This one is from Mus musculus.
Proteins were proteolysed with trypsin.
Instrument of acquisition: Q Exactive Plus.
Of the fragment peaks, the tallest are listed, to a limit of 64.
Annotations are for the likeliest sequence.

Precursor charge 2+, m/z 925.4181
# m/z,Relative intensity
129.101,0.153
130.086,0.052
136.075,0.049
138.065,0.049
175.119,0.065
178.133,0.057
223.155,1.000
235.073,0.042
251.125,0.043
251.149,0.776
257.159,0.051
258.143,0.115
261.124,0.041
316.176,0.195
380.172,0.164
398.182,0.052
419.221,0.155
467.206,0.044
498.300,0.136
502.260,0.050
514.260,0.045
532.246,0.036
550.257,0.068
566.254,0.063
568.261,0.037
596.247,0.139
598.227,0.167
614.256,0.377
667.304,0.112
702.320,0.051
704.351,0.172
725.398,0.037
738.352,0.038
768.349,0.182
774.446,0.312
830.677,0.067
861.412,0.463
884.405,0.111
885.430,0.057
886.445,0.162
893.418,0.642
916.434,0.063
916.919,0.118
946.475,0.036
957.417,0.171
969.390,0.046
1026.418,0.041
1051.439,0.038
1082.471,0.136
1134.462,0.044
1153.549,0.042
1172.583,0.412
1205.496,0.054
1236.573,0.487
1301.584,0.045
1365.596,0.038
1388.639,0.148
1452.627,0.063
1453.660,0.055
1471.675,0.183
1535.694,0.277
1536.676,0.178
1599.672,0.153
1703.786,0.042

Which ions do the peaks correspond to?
[(129.101, "y1-H2O"), (130.086, "y1-NH3"), (223.155, "a2"), (235.073, "int M[Oxidation]S"), (251.149, "b2"), (257.159, "y2-H2O"), (258.143, "y2-NH3"), (261.124, "int IM[Oxidation]"), (380.172, "b3-H2O"), (398.182, "b3"), (419.221, "y4"), (467.206, "b4-H2O"), (502.260, "y5-CH4SO"), (550.257, "b5-CH4SO"), (566.254, "y5"), (596.247, "b5-H2O"), (614.256, "b5"), (667.304, "y6"), (704.351, "y7-CH4SO"), (768.349, "y7"), (893.418, "parent-CH4SO^2+"), (946.475, "y9-CH4SO"), (969.390, "b8"), (1082.471, "b9"), (1236.573, "y11"), (1365.596, "y12"), (1388.639, "y13-CH4SO"), (1452.627, "y13"), (1599.672, "y14")]

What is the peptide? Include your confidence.
HIM[Oxidation]SEPEEITTM[Oxidation]SGQK
Match confidence: 0.99

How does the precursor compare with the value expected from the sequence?
The deviation from the calculated m/z of 925.4190 is -0.9 ppm.

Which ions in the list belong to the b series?
b2, b3, b5, b8 and b9.

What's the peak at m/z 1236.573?
mz=1236.573; ion=y11; description=the last 11 residues (PEEITTMSGQK), charge 1+